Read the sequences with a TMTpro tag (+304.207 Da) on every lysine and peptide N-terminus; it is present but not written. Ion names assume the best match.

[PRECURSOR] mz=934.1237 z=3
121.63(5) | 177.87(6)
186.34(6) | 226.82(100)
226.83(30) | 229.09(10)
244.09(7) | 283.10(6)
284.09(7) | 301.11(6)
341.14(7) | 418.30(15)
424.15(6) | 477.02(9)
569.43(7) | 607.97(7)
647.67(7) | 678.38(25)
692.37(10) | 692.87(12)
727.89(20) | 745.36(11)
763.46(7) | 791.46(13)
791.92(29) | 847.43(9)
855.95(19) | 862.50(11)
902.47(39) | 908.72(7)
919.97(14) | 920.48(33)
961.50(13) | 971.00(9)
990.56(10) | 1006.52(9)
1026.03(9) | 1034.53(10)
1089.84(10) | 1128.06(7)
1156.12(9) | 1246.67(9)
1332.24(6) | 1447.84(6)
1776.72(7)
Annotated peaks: 418.30 b1 +L | 678.38 b3 +ME | 791.46 b4 +I | 862.50 b5 +A | 990.56 b6 +Q | 1246.67 b8 +QQ | 692.37 b9 2+ +H | 727.89 b10 2+ +A | 791.92 b11 2+ +Q | 855.95 b12 2+ +Q | 919.97 b13 2+ +Q | 1034.53 b16 2+ +TAG | 301.11 y3-NH3 | 847.43 b12-NH3 2+ | 961.50 b14-H2O 2+ | 763.46 a4 | 244.09 int(GAD) | 692.87 b9 2+ iso1
Call: LMEIAQQQHAQQQTAGADASANNA (99%)
PTMs: only the fixed ones; Theoretical neutral mass: 2799.3531 Da; Precursor mass error: -1.4 ppm; Residues whose order the peaks leave open: M2-E3, T14-G16, A17-A24

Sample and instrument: The sample was digested using trypsin. Instrument for these spectra: Orbitrap Fusion Lumos.